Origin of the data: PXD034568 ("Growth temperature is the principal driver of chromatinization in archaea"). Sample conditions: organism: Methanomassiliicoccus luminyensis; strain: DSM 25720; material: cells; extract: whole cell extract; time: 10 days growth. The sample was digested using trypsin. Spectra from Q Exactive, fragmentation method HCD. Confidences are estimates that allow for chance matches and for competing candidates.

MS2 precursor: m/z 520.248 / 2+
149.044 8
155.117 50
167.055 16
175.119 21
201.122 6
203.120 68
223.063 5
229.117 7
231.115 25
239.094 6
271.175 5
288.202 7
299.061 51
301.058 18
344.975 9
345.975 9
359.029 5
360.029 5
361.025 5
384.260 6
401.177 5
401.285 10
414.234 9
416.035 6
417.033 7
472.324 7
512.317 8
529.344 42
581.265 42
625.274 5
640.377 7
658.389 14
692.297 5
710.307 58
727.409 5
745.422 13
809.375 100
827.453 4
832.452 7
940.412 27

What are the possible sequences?
- VMVEYNER	99%

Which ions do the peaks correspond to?
175.119 y1, 201.122 int VE-CO, 203.120 a2, 229.117 int VE, 231.115 b2, 401.177 y3-NH3, 581.265 y4, 692.297 y5-H2O, 710.307 y5, 809.375 y6, 940.412 y7

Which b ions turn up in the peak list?
b2.